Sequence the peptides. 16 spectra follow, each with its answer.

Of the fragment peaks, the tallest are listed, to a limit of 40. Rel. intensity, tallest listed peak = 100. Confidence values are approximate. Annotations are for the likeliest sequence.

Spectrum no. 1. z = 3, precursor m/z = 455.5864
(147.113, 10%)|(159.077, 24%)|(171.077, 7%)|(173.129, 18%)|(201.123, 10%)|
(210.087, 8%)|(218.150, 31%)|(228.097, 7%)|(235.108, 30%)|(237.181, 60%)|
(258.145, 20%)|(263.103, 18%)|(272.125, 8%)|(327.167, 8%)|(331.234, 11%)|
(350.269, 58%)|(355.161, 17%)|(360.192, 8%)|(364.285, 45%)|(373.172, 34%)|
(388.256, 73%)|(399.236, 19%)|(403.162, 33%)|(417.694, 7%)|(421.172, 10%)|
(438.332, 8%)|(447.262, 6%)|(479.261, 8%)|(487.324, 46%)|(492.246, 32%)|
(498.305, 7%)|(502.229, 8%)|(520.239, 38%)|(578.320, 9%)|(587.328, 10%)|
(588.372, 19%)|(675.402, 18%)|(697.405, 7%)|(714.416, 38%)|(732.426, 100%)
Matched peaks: 147.113 is y1 +K, 218.150 is y2 +A, 331.234 is y3 +L, 388.256 is y4 +G, 487.324 is y5 +V, 588.372 is y6 +T, 675.402 is y7 +S, 732.426 is y8 +G, 159.077 is b2 +TG, 258.145 is b3 +V, 373.172 is b4 +D, 520.239 is b5 +F, 201.123 is y2-NH3, 714.416 is y8-H2O, 355.161 is b4-H2O, 502.229 is b5-H2O, 492.246 is a5, 235.108 is int(DF-CO), 263.103 is int(DF), 272.125 is int(GVD)
Candidate: TGVDFIGSTVGLAK
Confidence: 99%
Calculated mass: 1363.7347 Da
Share of listed intensity explained: 63%
Bond coverage: 12 of 13

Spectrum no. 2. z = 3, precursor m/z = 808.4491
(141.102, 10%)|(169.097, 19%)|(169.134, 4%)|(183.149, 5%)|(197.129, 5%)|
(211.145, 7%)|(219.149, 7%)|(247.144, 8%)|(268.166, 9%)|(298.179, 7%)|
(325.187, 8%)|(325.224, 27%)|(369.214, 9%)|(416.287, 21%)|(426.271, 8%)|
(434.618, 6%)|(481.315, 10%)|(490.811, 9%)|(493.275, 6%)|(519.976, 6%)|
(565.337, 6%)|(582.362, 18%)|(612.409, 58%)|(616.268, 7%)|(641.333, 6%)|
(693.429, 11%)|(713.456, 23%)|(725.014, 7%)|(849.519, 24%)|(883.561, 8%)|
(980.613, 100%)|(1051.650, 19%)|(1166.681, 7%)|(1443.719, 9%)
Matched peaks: 416.287 is y4, 612.409 is y6 +PV, 713.456 is y7 +T, 883.561 is y9 +AV, 980.613 is y10 +P, 490.811 is y10^2+, 1051.650 is y11 +A, 616.268 is b6, 1443.719 is b14, 141.102 is int(AP-CO), 169.097 is int(AP), 169.134 is int(PV-CO), 183.149 is int(PL-CO), 197.129 is int(PV), 211.145 is int(PL), 219.149 is int(VF-CO), 247.144 is int(VF), 268.166 is int(VAP), 298.179 is int(VTP), 325.187 is int(NPL), 325.224 is int(PVK), 369.214 is int(PAVT), 426.271 is int(TPVK), 481.315 is int(PVKGV), 565.337 is int(PAVTPV)
Candidate: SDKNGNPLNSVFVAPAVTPVKGVL
Confidence: 90%
Calculated mass: 2422.3220 Da
Share of listed intensity explained: 82%
Bond coverage: 7 of 23

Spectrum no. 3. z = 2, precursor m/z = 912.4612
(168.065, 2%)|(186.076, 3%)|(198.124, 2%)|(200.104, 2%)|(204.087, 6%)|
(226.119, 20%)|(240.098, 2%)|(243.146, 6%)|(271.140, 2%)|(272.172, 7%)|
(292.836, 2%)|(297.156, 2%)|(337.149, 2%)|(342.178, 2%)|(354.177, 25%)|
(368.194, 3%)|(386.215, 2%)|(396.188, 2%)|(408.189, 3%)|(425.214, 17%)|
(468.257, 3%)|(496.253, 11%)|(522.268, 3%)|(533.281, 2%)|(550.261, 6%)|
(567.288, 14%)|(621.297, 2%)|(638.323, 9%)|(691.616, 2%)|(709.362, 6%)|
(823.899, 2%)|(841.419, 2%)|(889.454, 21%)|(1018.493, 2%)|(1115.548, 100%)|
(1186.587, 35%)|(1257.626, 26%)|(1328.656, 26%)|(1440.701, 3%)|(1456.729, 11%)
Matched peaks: 272.172 is y2 +PR, 386.215 is y3 +N, 533.281 is y4 +F, 889.454 is y8, 1018.493 is y9 +E, 1115.548 is y10 +P, 1186.587 is y11 +A, 1257.626 is y12 +A, 1328.656 is y13 +A, 1456.729 is y14 +Q, 841.419 is y16^2+ +PQ, 368.194 is b4, 496.253 is b5 +Q, 567.288 is b6 +A, 638.323 is b7 +A, 709.362 is b8 +A, 550.261 is b6-NH3, 621.297 is b7-NH3, 468.257 is a5, 198.124 is int(PQ-CO), 200.104 is int(QA), 226.119 is int(PQ), 271.140 is int(QAA), 297.156 is int(APQ), 342.178 is int(QAAA), 354.177 is int(PQQ), 425.214 is int(APQQ)
Candidate: AAPQQAAAPEPTSAFNPR
Confidence: 90%
Calculated mass: 1822.8962 Da
Share of listed intensity explained: 90%
Bond coverage: 11 of 17

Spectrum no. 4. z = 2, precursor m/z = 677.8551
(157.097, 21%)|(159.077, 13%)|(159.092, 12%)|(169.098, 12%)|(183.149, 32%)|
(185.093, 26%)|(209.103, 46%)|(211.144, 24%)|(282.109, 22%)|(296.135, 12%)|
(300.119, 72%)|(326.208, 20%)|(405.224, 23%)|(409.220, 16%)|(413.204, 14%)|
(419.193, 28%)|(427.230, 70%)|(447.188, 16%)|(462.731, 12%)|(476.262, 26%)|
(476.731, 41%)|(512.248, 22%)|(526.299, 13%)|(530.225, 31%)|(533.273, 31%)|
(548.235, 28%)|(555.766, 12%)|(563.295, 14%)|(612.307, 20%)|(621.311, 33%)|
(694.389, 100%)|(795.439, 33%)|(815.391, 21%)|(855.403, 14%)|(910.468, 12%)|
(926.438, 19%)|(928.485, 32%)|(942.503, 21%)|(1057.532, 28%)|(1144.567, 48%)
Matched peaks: 427.230 is y4, 526.299 is y5 +V, 694.389 is y7 +PA, 795.439 is y8 +T, 942.503 is y9 +F, 1057.532 is y10 +D, 1144.567 is y11 +S, 621.311 is y12^2+ +P, 211.144 is b2 +LP, 413.204 is b4 +SD, 928.485 is b9, 533.273 is b10^2+ +H, 612.307 is b12^2+ +AS, 409.220 is y4-H2O, 910.468 is b9-H2O, 183.149 is a2, 157.097 is int(PS-CO), 159.077 is int(AS), 169.098 is int(PA), 185.093 is int(PS), 209.103 is int(HA), 282.109 is int(PSD-H2O), 296.135 is int(HAS), 300.119 is int(PSD), 405.224 is int(PAVH), 447.188 is int(PSDF), 476.262 is int(PAVHA), 548.235 is int(PSDFT), 563.295 is int(PAVHAS)
Candidate: LPSDFTPAVHASL
Confidence: 99%
Calculated mass: 1353.6929 Da
Share of listed intensity explained: 79%
Bond coverage: 10 of 12

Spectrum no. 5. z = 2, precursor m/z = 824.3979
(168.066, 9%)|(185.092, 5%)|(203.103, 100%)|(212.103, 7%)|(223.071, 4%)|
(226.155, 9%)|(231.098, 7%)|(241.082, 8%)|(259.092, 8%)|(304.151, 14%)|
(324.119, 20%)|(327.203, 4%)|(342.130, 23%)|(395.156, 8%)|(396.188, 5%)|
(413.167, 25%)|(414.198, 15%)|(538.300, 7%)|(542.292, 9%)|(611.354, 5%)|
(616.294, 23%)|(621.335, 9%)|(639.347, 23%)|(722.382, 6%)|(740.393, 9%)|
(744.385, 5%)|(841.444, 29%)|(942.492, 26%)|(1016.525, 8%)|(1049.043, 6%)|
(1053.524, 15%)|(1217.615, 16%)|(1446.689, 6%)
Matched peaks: 203.103 is y2 +PS, 304.151 is y3 +T, 616.294 is y6 +PSQ, 744.385 is y7 +K, 841.444 is y8 +P, 942.492 is y9 +T, 1217.615 is y11 +FQ, 259.092 is b2 +EE, 185.092 is y2-H2O, 414.198 is y4-H2O, 1053.524 is y10-NH3, 241.082 is b2-H2O, 342.130 is b3-H2O, 413.167 is b4-H2O, 231.098 is a2, 226.155 is int(PK), 327.203 is int(TPK), 538.300 is int(PKPSQ), 639.347 is int(PKPSQT)
Candidate: EETAFQTPKPSQTPS
Confidence: 99%
Calculated mass: 1646.7788 Da
Share of listed intensity explained: 77%
Bond coverage: 8 of 14

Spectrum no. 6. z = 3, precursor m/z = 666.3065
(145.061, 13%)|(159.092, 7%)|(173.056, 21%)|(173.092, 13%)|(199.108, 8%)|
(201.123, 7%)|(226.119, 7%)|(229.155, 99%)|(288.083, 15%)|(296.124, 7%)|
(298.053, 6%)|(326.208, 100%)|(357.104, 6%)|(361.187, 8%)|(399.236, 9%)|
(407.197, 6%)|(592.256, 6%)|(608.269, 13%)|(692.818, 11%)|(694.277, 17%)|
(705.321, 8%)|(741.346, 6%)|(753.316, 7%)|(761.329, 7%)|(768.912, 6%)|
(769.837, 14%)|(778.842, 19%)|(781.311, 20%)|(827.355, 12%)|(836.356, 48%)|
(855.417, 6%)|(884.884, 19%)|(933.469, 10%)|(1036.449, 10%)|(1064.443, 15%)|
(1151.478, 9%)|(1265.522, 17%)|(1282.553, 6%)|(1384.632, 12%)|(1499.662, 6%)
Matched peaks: 229.155 is y2 +PL, 326.208 is y3 +P, 933.469 is y8, 855.417 is y14^2+, 173.056 is b2 +DG, 288.083 is b3 +D, 694.277 is b6 +SYR, 781.311 is b7 +S, 1064.443 is b9 +PW, 1151.478 is b10 +S, 1265.522 is b11 +N, 778.842 is b13^2+ +KY, 836.356 is b14^2+ +D, 884.884 is b15^2+ +P, 357.104 is b4-H2O, 769.837 is b13-H2O^2+, 827.355 is b14-H2O^2+, 145.061 is a2, 753.316 is a7, 1036.449 is a9, 159.092 is imm(W)
Candidate: DGDSYRSPWSNKYDPPL
Confidence: 99%
Calculated mass: 1995.8963 Da
Share of listed intensity explained: 76%
Bond coverage: 10 of 16

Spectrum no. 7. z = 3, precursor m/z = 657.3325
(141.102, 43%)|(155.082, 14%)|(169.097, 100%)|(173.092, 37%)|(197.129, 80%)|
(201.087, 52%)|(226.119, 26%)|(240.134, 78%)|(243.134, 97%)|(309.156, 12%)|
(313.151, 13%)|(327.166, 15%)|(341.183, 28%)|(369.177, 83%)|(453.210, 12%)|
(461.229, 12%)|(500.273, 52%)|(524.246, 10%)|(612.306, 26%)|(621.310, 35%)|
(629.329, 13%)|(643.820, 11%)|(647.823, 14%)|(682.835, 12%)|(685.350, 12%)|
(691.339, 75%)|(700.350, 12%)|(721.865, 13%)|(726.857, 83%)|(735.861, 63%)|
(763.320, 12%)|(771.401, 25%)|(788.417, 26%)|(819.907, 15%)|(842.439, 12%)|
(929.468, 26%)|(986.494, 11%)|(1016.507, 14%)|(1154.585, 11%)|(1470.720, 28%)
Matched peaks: 500.273 is y5, 629.329 is b6, 771.401 is b8 +AA, 842.439 is b9 +A, 929.468 is b10 +S, 986.494 is b11 +G, 1154.585 is b13 +PA, 621.310 is b14^2+ +S, 1470.720 is b17 +ASA, 735.861 is b17^2+, 819.907 is b19^2+ +PA, 243.134 is y2-H2O, 369.177 is b4-NH3, 612.306 is b6-NH3, 647.823 is b15-H2O^2+, 691.339 is b16-H2O^2+, 726.857 is b17-H2O^2+, 141.102 is int(PA-CO), 155.082 is int(GP), 169.097 is int(PA), 173.092 is int(AE-CO), 201.087 is int(AE), 226.119 is int(GPA), 240.134 is int(APA), 313.151 is int(ASGP), 327.166 is int(PASA)
Candidate: ADKADKAAASGPASASAPAAEI
Confidence: 90%
Calculated mass: 1968.9752 Da
Share of listed intensity explained: 80%
Bond coverage: 9 of 21

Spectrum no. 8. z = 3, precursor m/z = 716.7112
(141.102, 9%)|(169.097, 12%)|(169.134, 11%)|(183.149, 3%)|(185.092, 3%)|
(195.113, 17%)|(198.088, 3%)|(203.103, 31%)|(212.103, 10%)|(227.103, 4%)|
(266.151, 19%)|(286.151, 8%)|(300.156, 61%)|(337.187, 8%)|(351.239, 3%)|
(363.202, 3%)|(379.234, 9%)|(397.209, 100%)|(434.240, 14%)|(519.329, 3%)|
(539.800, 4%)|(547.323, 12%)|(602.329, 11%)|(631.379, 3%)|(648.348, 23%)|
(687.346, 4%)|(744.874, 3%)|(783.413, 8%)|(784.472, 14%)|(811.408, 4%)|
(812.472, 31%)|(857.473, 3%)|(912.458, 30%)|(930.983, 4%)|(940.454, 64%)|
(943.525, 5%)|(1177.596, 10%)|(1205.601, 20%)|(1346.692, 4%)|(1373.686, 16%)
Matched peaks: 203.103 is y2 +PS, 300.156 is y3 +P, 397.209 is y4 +P, 943.525 is y10, 286.151 is b2 +RE, 648.348 is b6, 811.408 is b7 +Y, 940.454 is b8 +E, 1205.601 is b11 +PPA, 1373.686 is b13 +PA, 687.346 is b13^2+, 185.092 is y2-H2O, 783.413 is a7, 912.458 is a8, 1177.596 is a11, 141.102 is int(PA-CO), 169.097 is int(PA), 195.113 is int(PP), 227.103 is int(EP), 266.151 is int(PPA), 337.187 is int(PAPA), 363.202 is int(PPPA), 379.234 is int(PAPL), 434.240 is int(PPAPA), 547.323 is int(PAPAPL)
Candidate: REPPPAYEPPAPAPAPLPPPS
Confidence: 90%
Calculated mass: 2147.1051 Da
Share of listed intensity explained: 82%
Bond coverage: 9 of 20

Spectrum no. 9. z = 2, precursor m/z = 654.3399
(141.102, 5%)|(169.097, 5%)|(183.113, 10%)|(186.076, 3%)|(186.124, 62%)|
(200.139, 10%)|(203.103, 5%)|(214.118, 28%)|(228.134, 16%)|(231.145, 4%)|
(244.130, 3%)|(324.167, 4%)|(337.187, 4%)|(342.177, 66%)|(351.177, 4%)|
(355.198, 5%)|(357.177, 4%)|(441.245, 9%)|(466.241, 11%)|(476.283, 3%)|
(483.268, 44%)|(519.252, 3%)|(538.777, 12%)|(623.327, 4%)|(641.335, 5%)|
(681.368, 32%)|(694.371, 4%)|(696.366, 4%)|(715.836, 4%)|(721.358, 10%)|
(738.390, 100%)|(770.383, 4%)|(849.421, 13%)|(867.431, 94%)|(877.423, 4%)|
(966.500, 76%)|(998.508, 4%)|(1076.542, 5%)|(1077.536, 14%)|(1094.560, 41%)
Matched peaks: 483.268 is y4, 681.368 is y6 +PT, 738.390 is y7 +G, 867.431 is y8 +E, 966.500 is y9 +V, 1094.560 is y10 +Q, 214.118 is b2 +NV, 342.177 is b3 +Q, 441.245 is b4 +V, 466.241 is y4-NH3, 721.358 is y7-NH3, 849.421 is y8-H2O, 1076.542 is y10-H2O, 1077.536 is y10-NH3, 538.777 is y10-H2O^2+, 324.167 is b3-H2O, 186.124 is a2, 200.139 is int(VQ-CO), 228.134 is int(VQ), 357.177 is int(QVE)
Candidate: NVQVEGPTPNRP
Confidence: 99%
Calculated mass: 1306.6630 Da
Share of listed intensity explained: 88%
Bond coverage: 6 of 11

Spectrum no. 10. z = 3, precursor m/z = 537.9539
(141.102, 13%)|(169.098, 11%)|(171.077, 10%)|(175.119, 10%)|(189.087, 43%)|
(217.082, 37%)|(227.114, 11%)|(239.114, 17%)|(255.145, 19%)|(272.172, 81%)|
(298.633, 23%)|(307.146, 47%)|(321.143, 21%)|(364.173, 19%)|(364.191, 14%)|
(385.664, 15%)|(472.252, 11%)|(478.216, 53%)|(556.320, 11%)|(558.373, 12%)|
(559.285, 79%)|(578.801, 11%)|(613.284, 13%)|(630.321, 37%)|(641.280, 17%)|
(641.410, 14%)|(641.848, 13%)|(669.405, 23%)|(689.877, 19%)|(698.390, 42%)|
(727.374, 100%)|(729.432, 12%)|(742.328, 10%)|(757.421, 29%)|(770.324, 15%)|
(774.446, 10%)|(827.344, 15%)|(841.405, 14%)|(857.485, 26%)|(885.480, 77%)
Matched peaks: 175.119 is y1 +R, 272.172 is y2 +P, 472.252 is y4 +AE, 559.285 is y5 +S, 630.321 is y6 +A, 727.374 is y7 +P, 364.191 is y7^2+, 641.848 is y12^2+, 698.390 is y13^2+ +L, 217.082 is b2 +SE, 757.421 is b7, 885.480 is b8 +Q, 255.145 is y2-NH3, 689.877 is y13-NH3^2+, 189.087 is a2, 857.485 is a8, 141.102 is int(PA-CO), 169.098 is int(PA)
Candidate: SELLRSAQPASAEPR
Confidence: 99%
Calculated mass: 1610.8376 Da
Share of listed intensity explained: 63%
Bond coverage: 9 of 14

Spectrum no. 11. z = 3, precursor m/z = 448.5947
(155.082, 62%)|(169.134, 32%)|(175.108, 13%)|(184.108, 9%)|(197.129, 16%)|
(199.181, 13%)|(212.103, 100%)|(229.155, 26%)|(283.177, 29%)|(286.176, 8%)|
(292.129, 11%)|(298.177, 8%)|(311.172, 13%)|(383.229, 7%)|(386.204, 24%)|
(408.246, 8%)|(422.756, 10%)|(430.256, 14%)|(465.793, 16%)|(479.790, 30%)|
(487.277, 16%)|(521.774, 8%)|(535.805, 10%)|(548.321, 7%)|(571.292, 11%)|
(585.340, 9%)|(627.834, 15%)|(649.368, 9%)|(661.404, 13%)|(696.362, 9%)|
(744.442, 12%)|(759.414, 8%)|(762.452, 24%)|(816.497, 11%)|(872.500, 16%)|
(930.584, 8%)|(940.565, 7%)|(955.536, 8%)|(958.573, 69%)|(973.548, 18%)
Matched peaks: 175.108 is y2 +VG, 386.204 is y5 +PGG, 548.321 is b5, 661.404 is b6 +I, 762.452 is b7 +T, 430.256 is b8^2+ +P, 958.573 is b9 +V, 479.790 is b9^2+, 585.340 is b12^2+ +PGG, 744.442 is b7-H2O, 940.565 is b9-H2O, 930.584 is a9, 212.103 is int(PGG), 292.129 is int(AGY), 298.177 is int(TPV), 311.172 is int(VPGG)
Candidate: KKAGYITPVPGGVG
Confidence: 90%
Calculated mass: 1342.7609 Da
Share of listed intensity explained: 49%
Bond coverage: 6 of 13

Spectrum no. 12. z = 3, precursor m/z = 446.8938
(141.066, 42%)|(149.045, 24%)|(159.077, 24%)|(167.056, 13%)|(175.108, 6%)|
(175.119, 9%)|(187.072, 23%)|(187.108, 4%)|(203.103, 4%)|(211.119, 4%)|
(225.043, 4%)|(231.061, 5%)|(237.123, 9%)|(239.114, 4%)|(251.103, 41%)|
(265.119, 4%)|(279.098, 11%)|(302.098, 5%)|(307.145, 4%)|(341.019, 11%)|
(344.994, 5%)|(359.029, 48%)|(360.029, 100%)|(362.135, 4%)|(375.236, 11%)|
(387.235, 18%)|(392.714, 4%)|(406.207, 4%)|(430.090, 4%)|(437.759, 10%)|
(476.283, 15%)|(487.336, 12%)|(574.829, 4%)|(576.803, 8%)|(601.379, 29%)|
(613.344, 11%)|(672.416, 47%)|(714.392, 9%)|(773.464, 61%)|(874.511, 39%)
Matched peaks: 487.336 is y4, 601.379 is y5 +N, 672.416 is y6 +A, 773.464 is y7 +T, 387.235 is y7^2+, 874.511 is y8 +T, 437.759 is y8^2+, 576.803 is y10^2+ +DY, 187.072 is b2 +AD, 302.098 is b3 +D, 159.077 is a2
Candidate: ADDYTTANARKL
Confidence: 99%
Calculated mass: 1337.6575 Da
Share of listed intensity explained: 40%
Bond coverage: 7 of 11

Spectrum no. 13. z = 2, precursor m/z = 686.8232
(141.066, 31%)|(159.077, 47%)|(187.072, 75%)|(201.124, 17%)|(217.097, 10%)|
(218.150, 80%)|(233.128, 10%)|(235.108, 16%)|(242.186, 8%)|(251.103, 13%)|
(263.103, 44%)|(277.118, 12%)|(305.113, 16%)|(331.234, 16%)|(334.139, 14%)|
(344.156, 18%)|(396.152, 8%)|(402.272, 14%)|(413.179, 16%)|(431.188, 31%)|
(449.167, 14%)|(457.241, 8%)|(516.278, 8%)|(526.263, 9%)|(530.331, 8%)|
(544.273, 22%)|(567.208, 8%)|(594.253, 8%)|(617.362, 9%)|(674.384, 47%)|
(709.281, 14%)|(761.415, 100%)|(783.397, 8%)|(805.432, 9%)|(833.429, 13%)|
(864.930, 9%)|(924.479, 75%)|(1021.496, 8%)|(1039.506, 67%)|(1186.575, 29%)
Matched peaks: 218.150 is y2 +KA, 331.234 is y3 +I, 402.272 is y4 +A, 530.331 is y5 +Q, 617.362 is y6 +S, 674.384 is y7 +G, 761.415 is y8 +S, 924.479 is y9 +Y, 1039.506 is y10 +D, 1186.575 is y11 +F, 187.072 is b2 +GE, 334.139 is b3 +F, 449.167 is b4 +D, 201.124 is y2-NH3, 1021.496 is y10-H2O, 159.077 is a2, 235.108 is int(FD-CO), 242.186 is int(IK), 251.103 is int(YS), 263.103 is int(FD), 277.118 is int(EF), 344.156 is int(GSQA)
Candidate: GEFDYSGSQAIKA
Confidence: 99%
Calculated mass: 1371.6307 Da
Share of listed intensity explained: 76%
Bond coverage: 10 of 12

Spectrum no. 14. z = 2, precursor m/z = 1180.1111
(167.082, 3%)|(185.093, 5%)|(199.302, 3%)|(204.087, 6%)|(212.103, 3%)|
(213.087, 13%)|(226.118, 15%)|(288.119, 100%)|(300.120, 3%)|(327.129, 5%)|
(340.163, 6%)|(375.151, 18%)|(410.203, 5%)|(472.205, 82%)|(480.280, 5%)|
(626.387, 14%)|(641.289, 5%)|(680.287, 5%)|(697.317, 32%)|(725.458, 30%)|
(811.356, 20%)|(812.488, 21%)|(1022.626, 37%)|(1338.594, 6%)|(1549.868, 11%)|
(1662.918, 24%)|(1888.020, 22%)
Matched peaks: 288.119 is y3 +PDG, 375.151 is y4 +S, 472.205 is y5 +P, 697.317 is y7 +PQ, 811.356 is y8 +N, 626.387 is b6, 725.458 is b7 +V, 812.488 is b8 +S, 1022.626 is b10 +PL, 1662.918 is b16, 1888.020 is b18 +PQ, 680.287 is y7-NH3, 167.082 is int(SP-H2O), 185.093 is int(SP), 212.103 is int(PN), 213.087 is int(PD), 226.118 is int(PQ), 300.120 is int(SPD), 327.129 is int(PND), 340.163 is int(NPQ), 410.203 is int(PQPS), 641.289 is int(PNDSIN)
Candidate: KPTVTVVSPLPNDSINPQPSPDG
Confidence: 90%
Calculated mass: 2358.2067 Da
Share of listed intensity explained: 94%
Bond coverage: 9 of 22

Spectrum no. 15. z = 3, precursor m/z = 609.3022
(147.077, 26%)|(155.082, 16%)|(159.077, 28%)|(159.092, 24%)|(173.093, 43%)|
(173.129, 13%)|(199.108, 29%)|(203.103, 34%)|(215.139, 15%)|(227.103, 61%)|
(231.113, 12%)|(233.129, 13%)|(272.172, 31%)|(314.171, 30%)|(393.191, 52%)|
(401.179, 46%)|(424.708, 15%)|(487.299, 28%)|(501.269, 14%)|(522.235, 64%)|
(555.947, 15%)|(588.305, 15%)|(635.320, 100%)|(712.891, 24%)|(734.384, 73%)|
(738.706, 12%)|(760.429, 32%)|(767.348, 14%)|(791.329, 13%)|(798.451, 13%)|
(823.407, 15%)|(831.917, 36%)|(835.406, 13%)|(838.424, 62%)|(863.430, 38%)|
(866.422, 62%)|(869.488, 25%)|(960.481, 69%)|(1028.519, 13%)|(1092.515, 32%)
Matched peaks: 393.191 is y3 +SRM, 522.235 is y4 +E, 635.320 is y5 +L, 734.384 is y6 +V, 863.430 is y7 +E, 960.481 is y8 +P, 835.406 is y14^2+, 866.422 is b8, 1092.515 is b10 +PE, 424.708 is b8-H2O^2+, 1028.519 is b10-CH4SO, 838.424 is a8, 155.082 is int(TA-H2O), 159.077 is int(GT), 173.093 is int(TA), 199.108 is int(PE-CO), 227.103 is int(PE)
Candidate: VGTARYM[Oxidation]APEVLESRM
Confidence: 90%
Calculated mass: 1824.8862 Da
Share of listed intensity explained: 61%
Bond coverage: 7 of 15

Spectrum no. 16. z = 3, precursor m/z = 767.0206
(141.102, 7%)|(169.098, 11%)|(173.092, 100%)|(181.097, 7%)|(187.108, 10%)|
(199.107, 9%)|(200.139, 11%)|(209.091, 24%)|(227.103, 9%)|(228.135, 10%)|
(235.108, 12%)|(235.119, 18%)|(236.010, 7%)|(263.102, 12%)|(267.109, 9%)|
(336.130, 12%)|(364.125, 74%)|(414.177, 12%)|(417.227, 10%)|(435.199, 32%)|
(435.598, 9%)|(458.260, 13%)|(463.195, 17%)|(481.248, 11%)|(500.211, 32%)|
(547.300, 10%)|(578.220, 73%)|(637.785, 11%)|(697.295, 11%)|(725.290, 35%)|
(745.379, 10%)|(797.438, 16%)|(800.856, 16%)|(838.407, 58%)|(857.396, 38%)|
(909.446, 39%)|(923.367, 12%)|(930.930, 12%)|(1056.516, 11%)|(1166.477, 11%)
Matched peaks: 173.092 is y2 +PG, 364.125 is b3 +[Gln->pyro-Glu]-QDH, 463.195 is b4 +V, 578.220 is b5 +D, 725.290 is b6 +F, 1166.477 is b10, 800.856 is b14^2+, 857.396 is b15^2+ +L, 930.930 is b16^2+ +F, 336.130 is a3, 435.199 is a4, 697.295 is a6, 199.107 is int(PE-CO), 209.091 is int(PE-H2O), 227.103 is int(PE), 235.108 is int(FS), 235.119 is int(PH), 263.102 is int(DF), 267.109 is int(HE), 414.177 is int(FHE)
Candidate: [Gln->pyro-Glu]-QDHVDFSQPEPHTVLFHEPG
Confidence: 90%
Calculated mass: 2298.0342 Da
Share of listed intensity explained: 64%
Bond coverage: 9 of 19

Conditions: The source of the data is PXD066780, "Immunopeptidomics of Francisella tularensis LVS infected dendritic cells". Enzyme field: none; sample not digested. MS used: Q Exactive.